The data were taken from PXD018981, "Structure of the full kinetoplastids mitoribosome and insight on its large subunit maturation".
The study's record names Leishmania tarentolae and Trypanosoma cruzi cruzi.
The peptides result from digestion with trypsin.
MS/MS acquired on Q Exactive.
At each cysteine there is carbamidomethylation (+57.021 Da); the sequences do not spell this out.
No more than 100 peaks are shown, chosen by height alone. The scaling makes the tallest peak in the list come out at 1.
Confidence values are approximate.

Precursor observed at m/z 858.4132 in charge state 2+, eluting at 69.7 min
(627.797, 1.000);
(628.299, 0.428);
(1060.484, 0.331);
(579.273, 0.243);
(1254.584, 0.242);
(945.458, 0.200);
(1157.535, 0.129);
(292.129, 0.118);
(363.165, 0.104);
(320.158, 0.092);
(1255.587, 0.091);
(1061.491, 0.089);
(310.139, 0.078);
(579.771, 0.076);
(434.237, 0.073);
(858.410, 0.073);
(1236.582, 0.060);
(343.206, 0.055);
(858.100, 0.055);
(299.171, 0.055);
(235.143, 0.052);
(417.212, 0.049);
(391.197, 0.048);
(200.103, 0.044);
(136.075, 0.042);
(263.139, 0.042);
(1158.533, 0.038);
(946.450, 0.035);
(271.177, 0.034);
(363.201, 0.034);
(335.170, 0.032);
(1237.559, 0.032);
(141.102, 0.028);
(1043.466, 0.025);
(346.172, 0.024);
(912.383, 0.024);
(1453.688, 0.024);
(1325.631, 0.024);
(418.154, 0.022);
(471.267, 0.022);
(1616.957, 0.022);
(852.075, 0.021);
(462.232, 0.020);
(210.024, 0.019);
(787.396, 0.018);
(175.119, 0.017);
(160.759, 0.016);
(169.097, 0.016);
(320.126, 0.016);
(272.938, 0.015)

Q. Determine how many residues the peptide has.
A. It has 17 residues.

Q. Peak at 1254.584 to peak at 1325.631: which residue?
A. It works out to 71.047, which fits alanine (A) (residue mass 71.037).

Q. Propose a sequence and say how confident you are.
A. VYGAAPPN[Deamidated]GTGQMQPAR (0.99)

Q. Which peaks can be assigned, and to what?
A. 175.119 y1+ | 343.206 y3+ | 471.267 y4+ | 787.396 y7+ | 945.458 y9+ | 1060.484 y10+ | 1157.535 y11+ | 579.273 y11++ | 1254.584 y12+ | 627.797 y12++ | 1325.631 y13+ | 1453.688 y15+ | 263.139 b2+ | 320.158 b3+ | 391.197 b4+ | 462.232 b5+ | 1043.466 y10-NH3+ | 1236.582 y12-H2O+ | 1237.559 y12-NH3+ | 235.143 a2+ | 363.201 a4+ | 434.237 a5+ | 858.410 prec++ | 141.102 internal-AP-CO | 169.097 internal-AP | 200.103 internal-GAA | 292.129 internal-YGA | 310.139 internal-PPN[Deamidated] | 363.165 internal-YGAA | 136.075 Imm-Y | 579.771 y11++ M+1 | 628.299 y12++ M+1 | 1061.491 y10+ M+1 | 1158.533 y11+ M+1 | 1255.587 y12+ M+1

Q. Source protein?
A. 30S ribosomal protein S8 (C3747_2g599, A0A2V2XTC2, Trypanosoma cruzi), residues 12 to 28.

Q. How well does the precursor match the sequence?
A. Expected m/z 858.4121; deviation +1.2 ppm.